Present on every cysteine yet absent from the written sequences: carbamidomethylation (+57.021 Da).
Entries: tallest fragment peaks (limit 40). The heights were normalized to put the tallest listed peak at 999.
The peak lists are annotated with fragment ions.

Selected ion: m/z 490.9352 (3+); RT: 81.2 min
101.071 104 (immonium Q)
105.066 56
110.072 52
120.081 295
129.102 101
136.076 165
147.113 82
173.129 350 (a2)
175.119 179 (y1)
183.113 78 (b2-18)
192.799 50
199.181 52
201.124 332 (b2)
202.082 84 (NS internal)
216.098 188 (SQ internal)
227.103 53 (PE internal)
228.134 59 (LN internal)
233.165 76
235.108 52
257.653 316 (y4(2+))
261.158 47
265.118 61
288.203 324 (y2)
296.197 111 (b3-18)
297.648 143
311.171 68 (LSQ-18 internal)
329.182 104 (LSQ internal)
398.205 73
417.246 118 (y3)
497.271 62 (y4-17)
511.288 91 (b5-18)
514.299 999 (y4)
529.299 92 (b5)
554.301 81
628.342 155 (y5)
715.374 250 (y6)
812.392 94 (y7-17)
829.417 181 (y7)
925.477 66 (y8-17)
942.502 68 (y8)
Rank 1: LSLSQLNSNPELR
Conf.: 99%
Modifications: none
Elemental formula: C62H107N19O22
From protein: Prominin-1 (PROM1, O43490)
Protein positions: 321-333
Species: Homo sapiens
Order not fixed by the main ion series: L1-S2, L3-Q5

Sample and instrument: In terms of species, the sample is from Homo sapiens. Conditions of this sample: material: saliva; clinical group: healthy; fraction: 5. enzyme=trypsin. Fragmented by HCD.